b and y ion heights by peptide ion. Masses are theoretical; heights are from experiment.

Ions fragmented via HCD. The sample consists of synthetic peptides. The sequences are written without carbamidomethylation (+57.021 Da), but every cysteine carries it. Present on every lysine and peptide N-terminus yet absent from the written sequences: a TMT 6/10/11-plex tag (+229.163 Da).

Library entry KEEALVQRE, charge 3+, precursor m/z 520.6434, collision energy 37
148.060 (90) "y1"
294.218 (80) "b1^2"
304.162 (40) "y2"
358.739 (190) "b2^2"
423.260 (340) "b3^2"
432.220 (40) "y3"
458.779 (490) "b4^2"
515.321 (999) "b5^2"
531.289 (90) "y4"
564.855 (420) "b6^2"
628.884 (200) "b7^2"
644.373 (60) "y5"
715.410 (160) "y6"
844.452 (80) "y7"
916.550 (20) "b4"
973.495 (50) "y8"
1029.635 (20) "b5"

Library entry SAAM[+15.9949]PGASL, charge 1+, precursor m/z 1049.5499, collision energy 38
219.134 (30) "y2"
317.202 (200) "b1"
388.239 (420) "b2"
444.245 (160) "y5"
459.276 (999) "b3"
591.281 (20) "y6"
606.312 (140) "b4"
760.386 (20) "b6"

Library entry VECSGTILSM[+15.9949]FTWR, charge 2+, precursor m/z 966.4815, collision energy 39
175.119 (878) "y1"
329.239 (999) "b1"
361.198 (515) "y2"
458.281 (878) "b2"
462.246 (182) "y3"
609.314 (242) "y4"
618.312 (333) "b3"
705.344 (182) "b4"
762.365 (242) "b5"
863.413 (787) "b6"
976.497 (636) "b7"
1089.581 (303) "b8"
1176.613 (212) "b9"

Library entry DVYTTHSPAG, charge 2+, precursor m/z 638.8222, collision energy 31
147.076 (40) "y2"
244.129 (999) "y3"
331.161 (300) "y4"
345.197 (70) "b1"
444.266 (130) "b2"
468.220 (40) "y5"
473.745 (380) "b6^2"
517.261 (789) "b7^2"
565.788 (140) "b8^2"
601.306 (170) "b9^2"
708.377 (170) "b4"
809.424 (470) "b5"
833.379 (30) "y8"
946.483 (240) "b6"
1033.515 (310) "b7"

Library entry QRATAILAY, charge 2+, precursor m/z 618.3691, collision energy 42
182.081 (709) "y1"
253.118 (210) "y2"
343.711 (240) "b4^2"
358.229 (110) "b1"
379.230 (789) "b5^2"
435.772 (709) "b6^2"
492.314 (310) "b7^2"
514.330 (160) "b2"
527.832 (80) "b8^2"
651.371 (150) "y6"
686.415 (310) "b4"
722.408 (140) "y7"
757.452 (999) "b5"
870.536 (629) "b6"
983.620 (130) "b7"

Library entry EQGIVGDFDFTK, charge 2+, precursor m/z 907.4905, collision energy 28
359.213 (410) "b1"
376.276 (320) "y1"
477.323 (200) "y2"
487.271 (330) "b2"
544.293 (170) "b3"
624.392 (999) "y3"
657.377 (559) "b4"
739.419 (140) "y4"
756.445 (509) "b5"
813.467 (120) "b6"
886.487 (709) "y5"
928.494 (659) "b7"
1001.514 (100) "y6"
1058.536 (440) "y7"
1075.562 (50) "b8"
1157.604 (330) "y8"
1190.589 (529) "b9"
1270.688 (60) "y9"
1327.710 (180) "y10"
1337.657 (60) "b10"
1455.768 (60) "y11"

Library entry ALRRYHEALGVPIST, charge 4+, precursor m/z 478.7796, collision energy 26
120.066 (120) "y1"
207.098 (180) "y2"
417.234 (10) "y4"
466.272 (110) "b10^3"
499.295 (999) "b11^3"
531.646 (350) "b12^3"
569.340 (170) "b13^3"
598.351 (60) "b14^3"
698.904 (50) "b10^2"
748.438 (450) "b11^2"
853.507 (20) "b13^2"

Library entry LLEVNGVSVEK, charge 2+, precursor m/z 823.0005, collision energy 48
343.254 (999) "b1"
376.276 (300) "y1"
456.338 (440) "b2"
505.318 (140) "y2"
585.381 (549) "b3"
604.387 (50) "y3"
684.449 (100) "b4"
691.419 (100) "y4"
790.487 (20) "y5"
798.492 (100) "b5"
847.509 (30) "y6"
855.514 (120) "b6"
954.582 (30) "b7"
961.552 (20) "y7"
1041.614 (20) "b8"

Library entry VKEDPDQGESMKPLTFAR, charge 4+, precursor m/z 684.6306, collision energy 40
175.119 (200) "y1"
246.156 (20) "y2"
329.239 (70) "b1"
343.752 (20) "b2^2"
393.224 (30) "y3"
408.273 (80) "b3^2"
465.787 (999) "b4^2"
494.272 (30) "y4"
514.313 (20) "b5^2"
531.337 (30) "y7^2"
571.827 (180) "b6^2"
596.857 (20) "y8^2"
607.356 (10) "y5"
635.856 (40) "b7^2"
640.373 (80) "y9^2"
664.367 (30) "b8^2"
678.038 (50) "b12^3"
704.409 (180) "y6"
728.888 (40) "b9^2"
733.405 (40) "y11^2"
797.435 (130) "y12^2"
837.924 (20) "b11^2"
854.948 (30) "y13^2"
903.474 (260) "y14^2"
930.566 (60) "b4"
1061.667 (20) "y7"
1142.646 (20) "b6"
1465.803 (20) "y11"

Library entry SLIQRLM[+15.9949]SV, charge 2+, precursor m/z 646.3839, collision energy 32
118.086 (50) "y1"
205.118 (430) "y2"
317.202 (739) "b1"
352.154 (230) "y3"
414.269 (759) "b5^2"
430.286 (669) "b2"
465.238 (60) "y4"
470.811 (210) "b6^2"
543.370 (999) "b3"
544.328 (340) "b7^2"
587.844 (380) "b8^2"
621.339 (70) "y5"
671.429 (370) "b4"
749.397 (160) "y6"
827.530 (60) "b5"
862.482 (170) "y7"
975.566 (170) "y8"